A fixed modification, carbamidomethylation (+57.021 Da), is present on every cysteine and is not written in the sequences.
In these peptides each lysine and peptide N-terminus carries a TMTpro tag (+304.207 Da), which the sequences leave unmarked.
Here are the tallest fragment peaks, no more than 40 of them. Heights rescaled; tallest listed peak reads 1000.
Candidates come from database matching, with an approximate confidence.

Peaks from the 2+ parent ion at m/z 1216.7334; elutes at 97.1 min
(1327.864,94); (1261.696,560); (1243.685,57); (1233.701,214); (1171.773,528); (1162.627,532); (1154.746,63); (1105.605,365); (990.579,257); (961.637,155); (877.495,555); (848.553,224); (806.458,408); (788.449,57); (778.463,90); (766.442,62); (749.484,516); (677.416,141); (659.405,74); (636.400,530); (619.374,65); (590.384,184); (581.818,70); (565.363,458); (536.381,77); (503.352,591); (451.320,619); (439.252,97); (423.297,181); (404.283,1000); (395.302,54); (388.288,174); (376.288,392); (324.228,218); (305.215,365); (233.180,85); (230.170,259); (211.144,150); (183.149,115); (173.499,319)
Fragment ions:
- 451.320: y1 +K
- 565.363: y2 +N
- 636.400: y3 +A
- 749.484: y4 +L
- 848.553: y5 +V
- 961.637: y6 +L
- 1171.773: y8 +PI
- 1327.864: y10 +GV
- 404.283: b1 +V
- 503.352: b2 +V
- 590.384: b3 +S
- 677.416: b4 +S
- 806.458: b5 +E
- 877.495: b6 +A
- 990.579: b7 +L
- 1105.605: b8 +D
- 1162.627: b9 +G
- 1261.696: b10 +V
- 619.374: y3-17
- 1154.746: y8-17
- 659.405: b4-18
- 788.449: b5-18
- 1243.685: b10-18
- 376.288: a1
- 778.463: a5
- 1233.701: a10
- 183.149: PI-28 internal
- 211.144: PI internal
- 324.228: PIL internal
- 423.297: VPIL internal
- 536.381: PILVL internal
- 305.215: intact tag
Proposed sequence: VVSSEALDGVPILVLANK (secure)
Modifications: only the fixed ones | Molecular formula: C98[13C]14H192N22[15N]4O32 | Monoisotopic mass: 2431.4547 Da | Mass error: -1.0 ppm | Matched intensity: 90% | Cleavages seen: 16 of 17 | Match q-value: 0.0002 | From protein: ADP-ribosylation factor-related protein 1 (Arfrp1, Q63055) | Protein positions: 118-135 | Taxon: Rattus norvegicus | Precursor neutral mass: 2431.452 Da | Stretches of unproven order: P11-I12

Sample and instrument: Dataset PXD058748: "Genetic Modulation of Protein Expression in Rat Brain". Sample species: Rattus norvegicus. Peptides were produced with trypsin as the protease. Acquired on Orbitrap Fusion with HCD.